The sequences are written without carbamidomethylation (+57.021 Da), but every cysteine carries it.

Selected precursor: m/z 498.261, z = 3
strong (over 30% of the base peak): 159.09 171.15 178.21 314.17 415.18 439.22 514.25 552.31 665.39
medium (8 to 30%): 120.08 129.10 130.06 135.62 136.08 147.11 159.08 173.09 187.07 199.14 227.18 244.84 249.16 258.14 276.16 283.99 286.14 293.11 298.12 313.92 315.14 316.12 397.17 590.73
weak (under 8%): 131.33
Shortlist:
1. VVDAEWQILYEK 0.99
Mods: none; Chemical formula: C70H105N15O21; Monoisotopic mass: 1491.7609 Da; Matched intensity: 79%; Bond coverage: 8 of 11; Measured neutral mass: 1491.761 Da
Peak labels:
552.31 → y4
159.09 → imm W
439.22 → y3
665.39 → y5
171.15 → a2
514.25 → b5
314.17 → b3
415.18 → internal-VDAE
147.11 → y1
316.12 → internal-DAE
258.14 → y2-H2O
199.14 → b2
187.07 → internal-DA
159.08 → internal-DA-CO
276.16 → y2
136.08 → imm Y
227.18 → internal-IL
129.10 → y1-H2O
286.14 → internal-VDA
293.11 → internal-YE

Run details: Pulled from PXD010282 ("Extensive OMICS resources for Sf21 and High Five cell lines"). The study's record names Spodoptera frugiperda and Trichoplusia ni. Digestion enzyme: trypsin. The software merged each recognised isotope cluster into one peak at charge 1.